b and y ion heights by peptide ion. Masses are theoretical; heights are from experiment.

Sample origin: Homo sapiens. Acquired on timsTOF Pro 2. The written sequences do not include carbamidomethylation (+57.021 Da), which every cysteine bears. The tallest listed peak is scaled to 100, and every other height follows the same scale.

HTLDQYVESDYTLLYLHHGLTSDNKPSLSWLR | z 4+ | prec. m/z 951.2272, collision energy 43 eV
352.198 23 b_3
467.225 30 b_4
474.282 21 y_3
493.733 38 b_8(2+)
550.814 100 y_9(2+)
595.283 19 b_5
608.328 29 y_10(2+)
726.818 33 b_12(2+)
758.347 17 b_6
761.430 12 y_6
787.420 26 y_14(2+)
855.950 32 y_15(2+)
857.415 36 b_7
858.483 31 y_7
981.021 29 y_17(2+)
986.458 19 b_8
1062.553 33 y_18(2+)
1073.490 27 b_9
1119.095 20 y_19(2+)
1188.517 46 b_10
1351.640 14 b_23(2+)
1403.728 11 y_12
1565.712 11 b_13

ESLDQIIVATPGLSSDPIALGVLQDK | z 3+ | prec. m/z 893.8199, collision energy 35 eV
503.282 18 y_4
527.319 50 y_10(2+)
573.251 39 b_5
602.351 29 y_5
628.348 59 y_12(2+)
659.372 38 y_6
671.864 61 y_13(2+)
686.336 65 b_6
772.456 43 y_7
799.420 23 b_7
805.443 100 y_16(2+)
843.493 21 y_8
855.967 79 y_17(2+)
891.486 50 y_18(2+)
898.488 47 b_8
941.020 36 y_19(2+)
969.525 24 b_9
1053.630 36 y_10
1070.573 42 b_10
1168.657 39 y_11

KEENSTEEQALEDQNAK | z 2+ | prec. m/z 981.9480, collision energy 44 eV
387.187 68 b_3
460.251 100 y_4
575.278 53 y_5
704.321 54 y_6
817.405 56 y_7
888.442 56 y_8
947.395 25 b_8
1016.501 22 y_9
1075.454 41 b_9
1145.543 53 y_10
1146.491 43 b_10
1274.586 25 y_11
1388.618 52 b_12

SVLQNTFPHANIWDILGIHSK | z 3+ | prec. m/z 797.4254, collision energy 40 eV
371.204 100 y_3
428.250 74 b_4
541.309 69 y_5
654.393 35 y_6
752.407 69 y_13(2+)
767.477 85 y_7
790.409 82 b_7
800.933 96 y_14(2+)
874.468 88 y_15(2+)
882.504 77 y_8
925.483 29 b_16(2+)
982.013 44 y_17(2+)
1046.042 76 y_18(2+)
1068.584 100 y_9

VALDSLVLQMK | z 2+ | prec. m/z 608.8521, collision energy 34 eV
399.224 58 b_4
406.212 36 y_3
519.296 51 y_4
599.340 45 b_6
618.364 47 y_5
698.408 39 b_7
731.448 14 y_6
811.492 45 b_8
818.480 63 y_7
933.507 61 y_8
1046.591 24 y_9
1117.629 100 y_10

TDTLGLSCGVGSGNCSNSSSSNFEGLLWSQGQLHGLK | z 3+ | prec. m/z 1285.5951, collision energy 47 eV
488.235 38 b_5
577.309 100 y_10(2+)
601.319 53 b_6
752.441 57 y_7
783.425 58 y_14(2+)
880.500 44 y_8
1004.472 85 b_10
1061.493 15 b_11
1153.611 48 y_10
1354.130 36 y_25(2+)

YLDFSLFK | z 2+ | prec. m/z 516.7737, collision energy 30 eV
294.181 36 y_2
407.265 21 y_3
494.297 27 y_4
641.366 32 y_5
756.393 100 y_6
869.477 16 y_7